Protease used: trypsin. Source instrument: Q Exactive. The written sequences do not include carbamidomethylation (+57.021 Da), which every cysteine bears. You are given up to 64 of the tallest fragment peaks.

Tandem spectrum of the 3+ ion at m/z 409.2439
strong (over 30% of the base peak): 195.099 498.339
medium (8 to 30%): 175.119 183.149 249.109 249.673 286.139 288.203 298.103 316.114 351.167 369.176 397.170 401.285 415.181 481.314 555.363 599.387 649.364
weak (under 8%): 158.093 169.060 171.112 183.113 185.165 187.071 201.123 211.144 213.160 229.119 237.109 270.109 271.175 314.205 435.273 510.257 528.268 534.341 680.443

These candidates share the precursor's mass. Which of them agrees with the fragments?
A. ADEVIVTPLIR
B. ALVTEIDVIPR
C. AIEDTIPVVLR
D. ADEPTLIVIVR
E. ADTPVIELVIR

Selected: A, ADEVIVTPLIR.

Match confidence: 99%
Annotated peaks: [(158.093, "y1-NH3"), (169.060, "b2-H2O"), (175.119, "y1"), (183.113, "internal-VT-H2O"), (183.149, "internal-PL-CO"), (185.165, "internal-VI-CO"), (187.071, "b2"), (201.123, "internal-VT"), (211.144, "internal-PL"), (213.160, "internal-VI"), (229.119, "internal-EV"), (249.673, "y4++"), (271.175, "y2-NH3"), (288.203, "y2"), (298.103, "b3-H2O"), (314.205, "internal-IVT"), (316.114, "b3"), (397.170, "b4-H2O"), (401.285, "y3"), (415.181, "b4"), (481.314, "y4-NH3"), (498.339, "y4"), (510.257, "b5-H2O"), (528.268, "b5"), (599.387, "y5"), (680.443, "y6-H2O")]